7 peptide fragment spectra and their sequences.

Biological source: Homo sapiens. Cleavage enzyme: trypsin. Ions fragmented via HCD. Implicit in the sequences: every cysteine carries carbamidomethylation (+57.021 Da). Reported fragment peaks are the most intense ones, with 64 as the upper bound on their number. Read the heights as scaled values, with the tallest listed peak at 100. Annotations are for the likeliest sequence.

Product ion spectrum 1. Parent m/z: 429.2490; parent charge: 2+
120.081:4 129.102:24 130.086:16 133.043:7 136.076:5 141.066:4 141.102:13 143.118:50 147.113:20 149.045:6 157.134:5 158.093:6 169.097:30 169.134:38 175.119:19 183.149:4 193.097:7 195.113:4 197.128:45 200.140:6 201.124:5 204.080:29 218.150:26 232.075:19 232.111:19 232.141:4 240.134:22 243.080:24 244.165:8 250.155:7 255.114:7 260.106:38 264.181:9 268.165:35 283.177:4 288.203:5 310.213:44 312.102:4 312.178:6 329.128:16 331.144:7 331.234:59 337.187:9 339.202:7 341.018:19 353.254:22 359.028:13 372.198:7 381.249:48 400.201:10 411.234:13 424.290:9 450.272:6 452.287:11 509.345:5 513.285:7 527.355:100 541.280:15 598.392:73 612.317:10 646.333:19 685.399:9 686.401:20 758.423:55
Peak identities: y5 at 527.355, y6 at 598.392, y3 at 331.234, y7 at 758.423, APVL internal at 381.249, PVL internal at 310.213, b2 at 260.106, APV internal at 268.165, y2 at 218.150, y1-H2O at 129.102, y1 at 147.113, a2 at 232.111, CAP internal at 329.128, y1-NH3 at 130.086, y5^2 at 264.181, immonium C(cam) at 133.043, b3 at 331.144, y2-H2O at 200.140, y2-NH3 at 201.124
Plausible peptides:
  VCAPVLAK: 0.99

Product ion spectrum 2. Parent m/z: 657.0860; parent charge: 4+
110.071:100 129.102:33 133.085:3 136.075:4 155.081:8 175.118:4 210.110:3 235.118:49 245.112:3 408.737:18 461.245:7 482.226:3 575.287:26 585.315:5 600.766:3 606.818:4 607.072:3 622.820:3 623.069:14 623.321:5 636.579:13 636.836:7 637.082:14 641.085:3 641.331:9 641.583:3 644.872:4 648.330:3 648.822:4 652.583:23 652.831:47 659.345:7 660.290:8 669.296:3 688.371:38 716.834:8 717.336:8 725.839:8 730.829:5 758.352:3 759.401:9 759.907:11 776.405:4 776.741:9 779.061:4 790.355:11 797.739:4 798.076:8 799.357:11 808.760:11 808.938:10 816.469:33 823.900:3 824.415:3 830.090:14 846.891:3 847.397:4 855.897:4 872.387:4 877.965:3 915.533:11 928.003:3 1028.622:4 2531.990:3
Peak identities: immonium H at 110.071, b2 at 235.118, precursor-NH3^4 at 652.831, y6 at 688.371, y7 at 816.469, y5 at 575.287, precursor-H2O^4 at 652.583, y7^2 at 408.737, y22^3 at 830.090, y13^2+i at 759.907, b14^2 at 799.357, y8 at 915.533, b14-H2O^2 at 790.355, y14^2 at 808.938, precursor-CH4SO^4+i at 641.331, y13^2 at 759.401, b13-H2O^2+i at 717.336, b12-H2O^2 at 660.290, y21^3+i at 798.076, b13-H2O^2 at 716.834, PG internal at 155.081, b13^2 at 725.839, y4 at 461.245, y15^3 at 585.315, immonium Y at 136.075, b8 at 872.387, y21^3 at 797.739, b15-H2O^2+i at 847.397, y11^2 at 644.872, y1 at 175.118, b15^2 at 855.897, y9 at 1028.622, precursor-CH4SO^4+2i at 641.583, b12^2 at 669.296, precursor-CH4SO^4 at 641.085, y22^4 at 622.820, b15-H2O^2 at 846.891
Plausible peptides:
  HPGYSTQTHVNDLM(ox)LVKLNSQAR: 0.99

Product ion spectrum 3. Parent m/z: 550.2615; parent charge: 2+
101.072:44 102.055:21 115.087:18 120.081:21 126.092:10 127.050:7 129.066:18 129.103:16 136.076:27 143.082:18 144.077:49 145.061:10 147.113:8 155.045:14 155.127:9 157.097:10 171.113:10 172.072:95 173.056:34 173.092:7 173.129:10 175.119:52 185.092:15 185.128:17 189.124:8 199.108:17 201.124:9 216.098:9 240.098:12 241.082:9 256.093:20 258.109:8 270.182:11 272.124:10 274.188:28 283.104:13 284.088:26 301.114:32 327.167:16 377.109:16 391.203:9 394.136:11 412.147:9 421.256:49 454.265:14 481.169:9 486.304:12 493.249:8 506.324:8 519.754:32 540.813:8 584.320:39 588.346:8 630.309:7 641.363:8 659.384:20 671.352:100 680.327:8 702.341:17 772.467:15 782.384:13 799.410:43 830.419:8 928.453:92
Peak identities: y5 at 671.352, b1 at 172.072, y7 at 928.453, y1 at 175.119, a1 at 144.077, y3 at 421.256, immonium Q at 101.072, y6 at 799.410, y4 at 584.320, b2 at 301.114, y2 at 274.188, immonium Y at 136.076, b2-NH3 at 284.088, immonium E at 102.055, immonium F at 120.081, y6-NH3 at 782.384, b2-H2O at 283.104, EQ-H2O internal at 240.098, QS internal at 216.098, y6-H2O^2 at 391.203, b3-NH3 at 412.147, EQ internal at 258.109
Plausible peptides:
  (carb)-QEQSYFVR: 0.99

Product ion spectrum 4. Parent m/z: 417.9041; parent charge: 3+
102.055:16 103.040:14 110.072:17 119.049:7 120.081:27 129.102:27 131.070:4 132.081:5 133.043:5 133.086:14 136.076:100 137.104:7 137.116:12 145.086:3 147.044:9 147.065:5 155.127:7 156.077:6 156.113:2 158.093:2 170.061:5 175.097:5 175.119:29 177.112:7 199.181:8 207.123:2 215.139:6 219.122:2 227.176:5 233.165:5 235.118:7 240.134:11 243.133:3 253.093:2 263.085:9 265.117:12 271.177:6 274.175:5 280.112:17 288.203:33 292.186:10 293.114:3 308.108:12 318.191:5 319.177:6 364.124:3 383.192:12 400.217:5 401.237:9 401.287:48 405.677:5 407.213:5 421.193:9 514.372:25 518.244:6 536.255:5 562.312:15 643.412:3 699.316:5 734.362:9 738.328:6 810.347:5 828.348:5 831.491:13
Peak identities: immonium Y at 136.076, y3 at 401.287, y2 at 288.203, y1 at 175.119, y4 at 514.372, immonium E at 102.055, y7 at 831.491, a2 at 265.117, LL-CO internal at 199.181, y2-NH3 at 271.177, EL-CO internal at 215.139, b6 at 738.328, LL internal at 227.176, y5 at 643.412, b2 at 293.114, EL internal at 243.133, y1-NH3 at 158.093
Plausible peptides:
  YQ(deam)KSTELLIR: 0.99

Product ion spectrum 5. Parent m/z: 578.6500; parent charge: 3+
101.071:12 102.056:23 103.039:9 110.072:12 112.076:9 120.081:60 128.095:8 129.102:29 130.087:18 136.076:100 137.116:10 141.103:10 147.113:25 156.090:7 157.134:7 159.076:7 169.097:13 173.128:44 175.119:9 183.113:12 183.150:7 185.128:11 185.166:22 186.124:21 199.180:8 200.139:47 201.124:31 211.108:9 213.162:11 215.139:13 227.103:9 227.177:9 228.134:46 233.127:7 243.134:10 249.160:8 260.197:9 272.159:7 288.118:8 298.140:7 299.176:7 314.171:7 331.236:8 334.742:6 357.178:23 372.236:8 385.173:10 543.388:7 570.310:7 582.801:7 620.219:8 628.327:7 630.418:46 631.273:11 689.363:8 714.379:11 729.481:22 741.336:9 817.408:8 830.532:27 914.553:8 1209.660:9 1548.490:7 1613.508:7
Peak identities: immonium Y at 136.076, a2 at 200.139, b2 at 228.134, y6 at 630.418, TV-CO internal at 173.128, TV internal at 201.124, y1-H2O at 129.102, y8 at 830.532, y1 at 147.113, immonium E at 102.056, b3 at 357.178, LV-CO internal at 185.166, y7 at 729.481, y1-NH3 at 130.087, LQ(deam)-CO internal at 215.139, PA internal at 169.097, TV-H2O internal at 183.113, LV internal at 213.162, AI internal at 185.128, LQ(deam) internal at 243.134, PA-CO internal at 141.103, Q(deam)PAS internal at 385.173, b7 at 741.336, b2-NH3 at 211.108, y11 at 1209.660, Q(deam)P internal at 227.103, y2 at 260.197, ASE internal at 288.118, y3 at 331.236, AI-CO internal at 157.134, Q(deam)PA internal at 298.140, y5 at 543.388, AS internal at 159.076
Plausible peptides:
  NLQ(deam)PASEYTVSLVAIK: 0.98

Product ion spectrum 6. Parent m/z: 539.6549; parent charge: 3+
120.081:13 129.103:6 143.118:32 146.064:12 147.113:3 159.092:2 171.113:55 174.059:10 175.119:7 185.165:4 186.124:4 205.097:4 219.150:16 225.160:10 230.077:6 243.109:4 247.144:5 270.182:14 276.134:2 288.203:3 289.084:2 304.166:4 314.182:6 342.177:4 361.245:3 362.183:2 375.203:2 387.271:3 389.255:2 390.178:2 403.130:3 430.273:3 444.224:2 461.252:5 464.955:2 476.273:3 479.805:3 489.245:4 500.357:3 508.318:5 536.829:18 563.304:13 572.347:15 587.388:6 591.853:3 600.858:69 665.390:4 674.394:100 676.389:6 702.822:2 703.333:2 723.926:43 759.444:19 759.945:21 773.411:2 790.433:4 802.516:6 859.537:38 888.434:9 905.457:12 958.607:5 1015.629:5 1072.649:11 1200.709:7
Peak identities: y14^2 at 674.394, y13^2 at 600.858, b2 at 171.113, y15^2 at 723.926, y8 at 859.537, a2 at 143.118, y16^2+i at 759.945, y16^2 at 759.444, y11^2 at 536.829, VF-CO internal at 219.150, y12^2 at 572.347, b3 at 270.182, immonium F at 120.081, y11 at 1072.649, y13 at 1200.709, y1 at 175.119, y5 at 587.388, y7 at 802.516, y9 at 958.607, VF internal at 247.144, y10^2 at 508.318, y10 at 1015.629, VFG internal at 304.166, GAGG internal at 243.109, GK internal at 186.124, FG internal at 205.097, y8^2 at 430.273, y9^2 at 479.805, y4 at 500.357, y13-H2O^2 at 591.853, y2 at 288.203, y3 at 387.271, FGA internal at 276.134, AVFG internal at 375.203
Plausible peptides:
  VAVFGAGGVGKSSLVLR: 0.99

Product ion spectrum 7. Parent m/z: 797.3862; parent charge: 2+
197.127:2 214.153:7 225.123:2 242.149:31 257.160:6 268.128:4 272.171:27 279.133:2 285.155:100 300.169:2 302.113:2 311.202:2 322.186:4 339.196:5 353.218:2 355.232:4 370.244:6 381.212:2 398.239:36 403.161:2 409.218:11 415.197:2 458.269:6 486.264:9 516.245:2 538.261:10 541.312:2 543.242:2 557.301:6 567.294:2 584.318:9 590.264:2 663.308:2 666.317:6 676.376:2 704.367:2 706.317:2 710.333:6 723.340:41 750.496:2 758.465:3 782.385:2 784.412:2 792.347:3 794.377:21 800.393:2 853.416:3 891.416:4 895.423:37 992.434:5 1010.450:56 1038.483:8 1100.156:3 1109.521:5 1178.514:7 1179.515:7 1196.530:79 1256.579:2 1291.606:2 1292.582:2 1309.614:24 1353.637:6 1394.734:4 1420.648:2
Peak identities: b2 at 285.155, y10 at 1196.530, y9 at 1010.450, y6 at 723.340, y8 at 895.423, b3 at 398.239, QI internal at 242.149, y11 at 1309.614, y7 at 794.377, y3 at 409.218, y4 at 538.261, b4 at 584.318, QI-CO internal at 214.153, y10-H2O+i at 1179.515, y10-H2O at 1178.514, y5 at 666.317, y12-H2O^2 at 710.333, a3 at 370.244, a2 at 257.160, y9-H2O at 992.434, y2 at 322.186, b2-NH3 at 268.128, b7-H2O at 853.416, b4-NH3 at 567.294, IW internal at 300.169, IWD internal at 415.197, y11-NH3 at 1292.582, WD internal at 302.113, y12-NH3 at 1420.648, WDT internal at 403.161, y11-H2O at 1291.606, IWDT internal at 516.245, y6-NH3 at 706.317, b6-H2O at 782.385, b6 at 800.393, b3-NH3 at 381.212
Plausible peptides:
  (carb)-LQIWDTAGQESFR: 0.99